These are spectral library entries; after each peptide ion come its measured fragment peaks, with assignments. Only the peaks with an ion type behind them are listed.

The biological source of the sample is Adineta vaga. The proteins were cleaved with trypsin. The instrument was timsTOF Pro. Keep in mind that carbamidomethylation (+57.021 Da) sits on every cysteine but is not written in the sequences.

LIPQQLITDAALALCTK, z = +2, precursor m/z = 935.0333
354.178 → 20 int(PQQ)
408.193 → 3 y3
467.262 → 19 int(IPQQ)
521.277 → 13 y4
552.352 → 1 a5
563.318 → 2 b5-17
580.343 → 17 b5
588.821 → 1 y11^2
592.312 → 8 y5
681.392 → 3 int(PQQLIT)
693.427 → 8 b6
705.392 → 7 y6
764.417 → 2 y14-18^2
776.431 → 6 y7
813.432 → 8 y15-17^2
821.945 → 100 y15^2
847.464 → 3 y8
878.493 → 2 y16^2
962.500 → 4 y9
1063.541 → 16 y10
1164.640 → 1 b11
1176.635 → 8 y11
1289.714 → 4 y12
Confidence: confident, 99%